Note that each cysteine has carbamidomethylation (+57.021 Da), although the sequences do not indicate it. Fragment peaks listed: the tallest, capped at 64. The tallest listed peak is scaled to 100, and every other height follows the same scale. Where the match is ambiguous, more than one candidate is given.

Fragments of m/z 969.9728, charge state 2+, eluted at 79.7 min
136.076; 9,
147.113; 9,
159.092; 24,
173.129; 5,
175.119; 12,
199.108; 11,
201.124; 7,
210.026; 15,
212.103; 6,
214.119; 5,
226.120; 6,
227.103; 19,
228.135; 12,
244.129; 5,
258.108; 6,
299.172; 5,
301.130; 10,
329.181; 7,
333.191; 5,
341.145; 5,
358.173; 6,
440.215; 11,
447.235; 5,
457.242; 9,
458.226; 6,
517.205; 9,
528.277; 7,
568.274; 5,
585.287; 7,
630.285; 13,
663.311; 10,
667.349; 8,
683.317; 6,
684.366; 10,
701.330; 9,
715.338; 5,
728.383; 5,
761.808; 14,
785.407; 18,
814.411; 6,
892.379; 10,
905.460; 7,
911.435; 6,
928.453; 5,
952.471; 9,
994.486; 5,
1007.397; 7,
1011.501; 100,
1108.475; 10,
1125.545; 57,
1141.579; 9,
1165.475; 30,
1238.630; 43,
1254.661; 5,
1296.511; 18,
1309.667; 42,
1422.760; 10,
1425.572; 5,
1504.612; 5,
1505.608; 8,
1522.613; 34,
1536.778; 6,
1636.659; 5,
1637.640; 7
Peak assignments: 175.119 y(1) +R, 728.383 y(6), 785.407 y(7) +G, 1011.501 y(9) +PE, 1125.545 y(10) +N, 1238.630 y(11) +L, 1309.667 y(12) +A, 1422.760 y(13) +L, 517.205 b(4), 630.285 b(5) +L, 701.330 b(6) +A, 814.411 b(7) +L, 928.453 b(8) +N, 683.317 b(6)-H2O, 911.435 b(8)-NH3, 199.108 int. PE-CO, 212.103 int. NP, 227.103 int. PE, 228.135 int. NL, 299.172 int. NLA, 301.130 int. WN, 341.145 int. NPE, 159.092 Imm-W
Peptide call: TDWNLALNPEGGPNWVR
How sure: firm, 99%
Precursor mass error: -3.8 ppm; Share of listed intensity explained: 54%; From protein: Lysosomal acid glucosylceramidase (GBA1, P04062); Protein positions: 418-434

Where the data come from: The analysed material came from Homo sapiens. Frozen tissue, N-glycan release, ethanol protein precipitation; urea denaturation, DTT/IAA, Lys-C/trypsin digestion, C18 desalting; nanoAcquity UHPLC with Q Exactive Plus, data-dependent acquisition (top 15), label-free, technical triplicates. Sample conditions: material: lung tissue; clinical group: adjacent non-malignant lung tissue; method: nanoLC-MS/MS, Q Exactive Plus, data-dependent, label-free. Fragmentation by HCD.